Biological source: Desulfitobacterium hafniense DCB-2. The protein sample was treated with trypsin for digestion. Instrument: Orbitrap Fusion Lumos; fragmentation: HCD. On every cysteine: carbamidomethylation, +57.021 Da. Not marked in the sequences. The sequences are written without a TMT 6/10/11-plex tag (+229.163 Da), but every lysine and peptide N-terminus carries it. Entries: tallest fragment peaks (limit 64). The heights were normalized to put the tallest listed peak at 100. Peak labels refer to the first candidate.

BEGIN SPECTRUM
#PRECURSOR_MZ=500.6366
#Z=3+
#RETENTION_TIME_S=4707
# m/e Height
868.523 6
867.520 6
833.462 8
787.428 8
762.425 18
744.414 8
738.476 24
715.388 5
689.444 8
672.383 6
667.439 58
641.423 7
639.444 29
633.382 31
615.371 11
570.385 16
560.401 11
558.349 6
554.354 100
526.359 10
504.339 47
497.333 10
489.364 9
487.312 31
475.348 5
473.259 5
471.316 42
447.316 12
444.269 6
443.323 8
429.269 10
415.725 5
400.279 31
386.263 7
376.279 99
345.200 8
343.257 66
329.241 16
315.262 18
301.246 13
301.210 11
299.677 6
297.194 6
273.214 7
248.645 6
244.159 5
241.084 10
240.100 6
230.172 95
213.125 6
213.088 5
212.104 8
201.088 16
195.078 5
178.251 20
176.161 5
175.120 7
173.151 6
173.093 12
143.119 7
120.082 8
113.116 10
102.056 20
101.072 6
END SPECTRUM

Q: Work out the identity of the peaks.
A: {"Imm-Q": 101.07, "Imm-E": 102.06, "internal-AE-CO": 173.09, "internal-AE": 201.09, "internal-PGG": 212.10, "intact tag": 230.17, "y2-NH3^2": 244.16, "a1": 315.26, "b1": 343.26, "y1": 376.28, "y2-NH3": 487.31, "b3": 497.33, "y2": 504.34, "a4": 526.36, "b4": 554.35, "y3-H2O": 615.37, "y3": 633.38, "a5": 639.44, "b5": 667.44, "b6": 738.48, "y4-H2O": 744.41, "y4": 762.43, "y5": 833.46, "b7": 867.52, "b7 iso1": 868.52}

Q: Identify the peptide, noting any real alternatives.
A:
#1 LPGGIAEEQK - 0.99

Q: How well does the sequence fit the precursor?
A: The error is +7.9 ppm, given a calculated m/z of 500.6326.

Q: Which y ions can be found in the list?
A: y1, y2, y3, y4 and y5.